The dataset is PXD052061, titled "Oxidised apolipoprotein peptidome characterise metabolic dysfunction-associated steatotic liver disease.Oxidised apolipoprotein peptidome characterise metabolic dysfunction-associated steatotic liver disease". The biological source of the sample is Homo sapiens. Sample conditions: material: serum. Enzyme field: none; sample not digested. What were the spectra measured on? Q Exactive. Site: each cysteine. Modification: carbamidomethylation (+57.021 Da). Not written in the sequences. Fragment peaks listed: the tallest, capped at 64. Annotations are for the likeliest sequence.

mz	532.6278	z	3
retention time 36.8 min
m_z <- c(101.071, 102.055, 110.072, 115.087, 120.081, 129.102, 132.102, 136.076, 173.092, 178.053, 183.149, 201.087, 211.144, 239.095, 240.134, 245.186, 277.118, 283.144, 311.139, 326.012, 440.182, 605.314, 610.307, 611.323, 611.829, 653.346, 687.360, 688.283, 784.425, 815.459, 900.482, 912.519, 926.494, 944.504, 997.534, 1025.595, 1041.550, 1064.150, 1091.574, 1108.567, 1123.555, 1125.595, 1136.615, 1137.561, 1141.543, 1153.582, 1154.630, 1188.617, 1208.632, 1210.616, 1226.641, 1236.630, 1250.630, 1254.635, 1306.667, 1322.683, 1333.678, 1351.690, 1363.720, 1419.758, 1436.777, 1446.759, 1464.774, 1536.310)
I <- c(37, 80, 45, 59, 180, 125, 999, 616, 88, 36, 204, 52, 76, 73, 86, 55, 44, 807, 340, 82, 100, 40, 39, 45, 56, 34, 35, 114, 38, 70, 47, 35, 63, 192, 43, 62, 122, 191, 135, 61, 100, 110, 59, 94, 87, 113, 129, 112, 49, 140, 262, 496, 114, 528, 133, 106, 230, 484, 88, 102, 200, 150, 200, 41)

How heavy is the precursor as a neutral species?
From (m/z − 1.00728) × 3 we get 1594.862 Da.

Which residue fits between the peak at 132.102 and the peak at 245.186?
The two peaks differ by 113.084; this matches leucine or isoleucine (L/I), residue mass 113.084.

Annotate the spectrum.
101.071 (imm. Q); 102.055 (imm. E); 120.081 (imm. F); 132.102 (y1); 136.076 (imm. Y); 183.149 (int(PL-CO)); 211.144 (int(PL)); 245.186 (y2); 277.118 (int(FE)); 283.144 (a2); 311.139 (b2); 440.182 (b3); 1125.595 (a9); 1153.582 (b9); 1226.641 (a10); 1236.630 (b10-H2O); 1254.635 (b10); 1333.678 (b11-H2O); 1351.690 (b11); 1436.777 (a12); 1446.759 (b12-H2O); 1464.774 (b12)

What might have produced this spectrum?
YFEKSKEQLTPLI - very high, 99%

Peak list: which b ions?
b2, b3, b9, b10, b11 and b12.

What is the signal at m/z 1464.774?
The identity of the m/z 1464.774 peak is b12: the first 12 residues (YFEKSKEQLTPL), charge 1+.